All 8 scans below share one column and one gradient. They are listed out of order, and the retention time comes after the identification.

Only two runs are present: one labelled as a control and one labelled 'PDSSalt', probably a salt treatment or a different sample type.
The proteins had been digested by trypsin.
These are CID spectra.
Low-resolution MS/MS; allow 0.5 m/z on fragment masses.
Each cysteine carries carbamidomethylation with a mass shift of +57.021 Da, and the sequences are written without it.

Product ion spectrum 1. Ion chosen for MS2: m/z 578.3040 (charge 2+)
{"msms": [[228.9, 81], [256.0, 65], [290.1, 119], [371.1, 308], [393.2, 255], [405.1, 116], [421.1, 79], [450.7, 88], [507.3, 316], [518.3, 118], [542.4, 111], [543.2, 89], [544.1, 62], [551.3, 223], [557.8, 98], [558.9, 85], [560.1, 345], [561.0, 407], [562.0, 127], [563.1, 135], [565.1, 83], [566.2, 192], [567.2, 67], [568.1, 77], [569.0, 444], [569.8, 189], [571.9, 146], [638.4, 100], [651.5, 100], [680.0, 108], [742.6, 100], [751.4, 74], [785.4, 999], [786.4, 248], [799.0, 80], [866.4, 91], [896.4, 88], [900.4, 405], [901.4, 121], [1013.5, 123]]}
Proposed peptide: AALDPLGLDDR
Conf.: almost certain, 99%
Assignments: y2 290.1, y3 405.1, y4 518.3, y7 785.4, y7^2+ 393.2, y8 900.4, y8^2+ 450.7, y9 1013.5, y9^2+ 507.3, b3 256.0, b4 371.1, b7 638.4, b8 751.4, b9 866.4, precursor-18^2+ 569.0, y7 iso1 786.4, y8 iso1 901.4
RT (min): 55.9

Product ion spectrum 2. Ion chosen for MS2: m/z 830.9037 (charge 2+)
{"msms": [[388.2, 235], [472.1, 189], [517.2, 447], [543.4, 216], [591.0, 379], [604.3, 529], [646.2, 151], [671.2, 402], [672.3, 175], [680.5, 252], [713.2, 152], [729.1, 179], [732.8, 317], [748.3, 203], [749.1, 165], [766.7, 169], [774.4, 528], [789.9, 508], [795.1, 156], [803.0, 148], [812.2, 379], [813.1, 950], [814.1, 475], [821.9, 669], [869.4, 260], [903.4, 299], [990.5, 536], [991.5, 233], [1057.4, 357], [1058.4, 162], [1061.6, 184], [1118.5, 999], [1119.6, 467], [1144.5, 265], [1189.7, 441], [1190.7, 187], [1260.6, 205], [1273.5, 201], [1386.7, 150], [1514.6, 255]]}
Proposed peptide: AEEAAAGASEGLSEIQK
Conf.: almost certain, 99%
Assignments: y3 388.2, y4 517.2, y5 604.3, y7 774.4, y8 903.4, y9 990.5, y10 1061.6, y11 1118.5, y12 1189.7, y13 1260.6, b5 472.1, b6 543.4, b8 671.2, b12 1057.4, b13 1144.5, b14 1273.5, b15 1386.7, b16 1514.6, b10-18 869.4, precursor-18^2+ 821.9, b8 iso1 672.3, y9 iso1 991.5, b12 iso1 1058.4, y11 iso1 1119.6, y12 iso1 1190.7
RT (min): 41.3

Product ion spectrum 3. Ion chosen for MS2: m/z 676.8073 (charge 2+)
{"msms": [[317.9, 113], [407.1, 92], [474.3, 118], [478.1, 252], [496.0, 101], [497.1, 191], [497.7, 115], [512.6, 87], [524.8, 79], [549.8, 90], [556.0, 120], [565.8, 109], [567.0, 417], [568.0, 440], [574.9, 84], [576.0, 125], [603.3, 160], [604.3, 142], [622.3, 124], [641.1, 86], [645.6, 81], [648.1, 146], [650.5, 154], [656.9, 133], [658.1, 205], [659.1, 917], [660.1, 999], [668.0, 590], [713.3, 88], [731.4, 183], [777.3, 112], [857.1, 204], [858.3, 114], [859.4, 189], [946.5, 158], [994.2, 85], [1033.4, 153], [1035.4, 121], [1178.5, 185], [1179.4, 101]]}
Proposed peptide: GFDSSQQEDAIR
Conf.: almost certain, 99%
Assignments: y4 474.3, y5 603.3, y6 731.4, y7 859.4, y8 946.5, y9 1033.4, y10^2+ 574.9, b4 407.1, b6 622.3, b11 1178.5, y6-18 713.3, precursor-18^2+ 668.0, b11 iso1 1179.4
RT (min): 32.6

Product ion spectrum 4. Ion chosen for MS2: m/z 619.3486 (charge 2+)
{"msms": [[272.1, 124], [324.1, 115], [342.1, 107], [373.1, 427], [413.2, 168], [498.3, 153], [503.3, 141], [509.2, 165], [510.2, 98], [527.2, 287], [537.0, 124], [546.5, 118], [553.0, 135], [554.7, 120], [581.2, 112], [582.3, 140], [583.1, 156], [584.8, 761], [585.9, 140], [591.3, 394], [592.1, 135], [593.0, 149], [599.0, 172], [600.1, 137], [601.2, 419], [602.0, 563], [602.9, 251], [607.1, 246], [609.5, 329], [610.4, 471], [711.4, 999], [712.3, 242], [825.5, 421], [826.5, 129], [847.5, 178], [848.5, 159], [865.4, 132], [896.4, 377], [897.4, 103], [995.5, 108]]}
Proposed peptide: ELVANPQLTPR
Conf.: almost certain, 99%
Assignments: y2 272.1, y3 373.1, y6 711.4, y7 825.5, y8 896.4, y9 995.5, y9^2+ 498.3, y10^2+ 554.7, b3 342.1, b4 413.2, b5 527.2, b8 865.4, b3-18 324.1, b5-18 509.2, b8-18 847.5, precursor-18^2+ 610.4, y6 iso1 712.3, y7 iso1 826.5, y8 iso1 897.4
RT (min): 40.8

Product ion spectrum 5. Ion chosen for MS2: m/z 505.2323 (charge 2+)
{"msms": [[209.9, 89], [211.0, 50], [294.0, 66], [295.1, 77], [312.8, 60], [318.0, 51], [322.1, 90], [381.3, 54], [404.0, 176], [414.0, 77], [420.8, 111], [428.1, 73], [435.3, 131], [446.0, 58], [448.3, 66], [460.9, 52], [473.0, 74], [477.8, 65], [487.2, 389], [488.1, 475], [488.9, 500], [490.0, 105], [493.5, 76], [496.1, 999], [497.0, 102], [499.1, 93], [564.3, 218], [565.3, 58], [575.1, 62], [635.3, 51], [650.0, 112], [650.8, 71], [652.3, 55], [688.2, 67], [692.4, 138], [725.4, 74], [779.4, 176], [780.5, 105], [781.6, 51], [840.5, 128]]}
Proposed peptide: DDSGAELFR
Conf.: almost certain, 99%
Assignments: y2 322.1, y3 435.3, y4 564.3, y5 635.3, y6 692.4, y7 779.4, b3 318.0, b5 446.0, b6 575.1, b7 688.2, b5-18 428.1, precursor-18^2+ 496.1, y4 iso1 565.3, y7 iso1 780.5
RT (min): 43.0

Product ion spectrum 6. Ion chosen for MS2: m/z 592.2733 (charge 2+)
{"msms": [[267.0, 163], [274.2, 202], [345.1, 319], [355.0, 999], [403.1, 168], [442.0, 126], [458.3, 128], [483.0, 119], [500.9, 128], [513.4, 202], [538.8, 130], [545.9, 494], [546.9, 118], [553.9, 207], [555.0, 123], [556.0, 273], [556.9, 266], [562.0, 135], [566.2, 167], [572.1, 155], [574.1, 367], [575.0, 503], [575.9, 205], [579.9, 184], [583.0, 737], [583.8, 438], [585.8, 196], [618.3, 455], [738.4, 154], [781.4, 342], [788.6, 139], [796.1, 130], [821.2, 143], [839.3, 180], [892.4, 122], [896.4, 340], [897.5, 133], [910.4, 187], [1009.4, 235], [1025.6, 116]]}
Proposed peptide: ASEDYCLAVR
Conf.: almost certain, 99%
Assignments: y2 274.2, y3 345.1, y4 458.3, y5 618.3, y6 781.4, y7 896.4, y8 1025.6, y8^2+ 513.4, b4 403.1, b5 566.2, b7 839.3, b8 910.4, b9 1009.4, b7-18 821.2, b8-18 892.4, precursor-18^2+ 583.0, y7 iso1 897.5
RT (min): 37.5

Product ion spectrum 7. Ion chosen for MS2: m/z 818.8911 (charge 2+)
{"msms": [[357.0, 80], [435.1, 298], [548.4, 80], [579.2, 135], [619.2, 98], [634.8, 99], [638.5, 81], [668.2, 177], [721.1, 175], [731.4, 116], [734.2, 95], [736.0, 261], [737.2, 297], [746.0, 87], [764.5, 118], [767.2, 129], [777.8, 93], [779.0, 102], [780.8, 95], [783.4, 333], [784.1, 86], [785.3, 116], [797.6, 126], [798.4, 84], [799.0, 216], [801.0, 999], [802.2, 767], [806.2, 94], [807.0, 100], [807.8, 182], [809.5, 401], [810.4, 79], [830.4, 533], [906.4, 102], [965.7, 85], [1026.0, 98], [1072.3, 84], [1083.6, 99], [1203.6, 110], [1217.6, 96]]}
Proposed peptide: DWWQDASEALFLR
Conf.: almost certain, 99%
Assignments: y3 435.1, y4 548.4, y5 619.2, y8 906.4, y11^2+ 668.2, b6-18 784.1, b6-17 785.3, b9-17 1072.3, precursor-18^2+ 809.5
RT (min): 96.2

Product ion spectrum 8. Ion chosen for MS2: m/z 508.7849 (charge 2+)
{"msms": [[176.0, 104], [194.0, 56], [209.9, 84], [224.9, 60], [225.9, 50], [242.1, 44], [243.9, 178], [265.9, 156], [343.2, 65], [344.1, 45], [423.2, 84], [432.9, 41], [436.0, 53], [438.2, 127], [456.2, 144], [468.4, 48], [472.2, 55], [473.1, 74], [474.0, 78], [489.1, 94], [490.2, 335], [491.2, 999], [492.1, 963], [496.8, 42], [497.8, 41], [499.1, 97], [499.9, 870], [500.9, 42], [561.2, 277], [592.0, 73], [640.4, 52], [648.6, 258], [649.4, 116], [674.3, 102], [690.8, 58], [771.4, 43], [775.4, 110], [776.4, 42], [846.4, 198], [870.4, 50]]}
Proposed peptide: GLATIADEVK
Conf.: almost certain, 99%
Assignments: y4 490.2, y5 561.2, y6 674.3, y7 775.4, y8 846.4, b3 242.1, b4 343.2, b5 456.2, b8 771.4, b9 870.4, y4-18 472.2, y4-17 473.1, b5-18 438.2, precursor-18^2+ 499.9, y7 iso1 776.4
RT (min): 43.5